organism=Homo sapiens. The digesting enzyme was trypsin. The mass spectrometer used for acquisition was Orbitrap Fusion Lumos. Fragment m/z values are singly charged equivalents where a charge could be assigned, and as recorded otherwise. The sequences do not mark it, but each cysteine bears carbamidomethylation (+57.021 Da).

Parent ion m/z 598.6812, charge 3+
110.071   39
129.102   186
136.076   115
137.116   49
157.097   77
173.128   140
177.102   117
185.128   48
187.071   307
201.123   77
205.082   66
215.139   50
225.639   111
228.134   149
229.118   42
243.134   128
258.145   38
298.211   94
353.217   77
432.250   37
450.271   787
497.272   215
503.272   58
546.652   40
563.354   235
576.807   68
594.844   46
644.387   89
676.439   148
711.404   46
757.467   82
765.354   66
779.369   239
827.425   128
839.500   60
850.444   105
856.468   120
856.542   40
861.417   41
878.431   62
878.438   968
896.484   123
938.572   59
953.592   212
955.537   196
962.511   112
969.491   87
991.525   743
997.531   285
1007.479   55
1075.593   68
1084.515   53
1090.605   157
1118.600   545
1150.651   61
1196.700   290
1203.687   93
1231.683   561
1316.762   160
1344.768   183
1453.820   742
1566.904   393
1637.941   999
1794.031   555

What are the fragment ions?
| m/z | ion |
|---|---|
| 110.071 | immonium H |
| 129.102 | a2 |
| 136.076 | immonium Y |
| 157.097 | b2 |
| 185.128 | y1 |
| 225.639 | y4^2 |
| 228.134 | b3 |
| 353.217 | y3 |
| 450.271 | y4 |
| 546.652 | y14^3 |
| 563.354 | y5 |
| 644.387 | b6 |
| 676.439 | y6 |
| 839.500 | y7 |
| 856.468 | b8 |
| 938.572 | y8 |
| 955.537 | b9 |
| 1090.605 | a10 |
| 1118.600 | b10 |
| 1150.651 | y10 |
| 1203.687 | a11 |
| 1231.683 | b11 |
| 1316.762 | y11 |
| 1344.768 | b12 |
| 1453.820 | y12 |
| 1566.904 | y13 |
| 1637.941 | y14 |
| 1794.031 | precursor |

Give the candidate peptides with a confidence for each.
GVALHR(+10.01)PDVYLLPPAR(+10.01) (99%)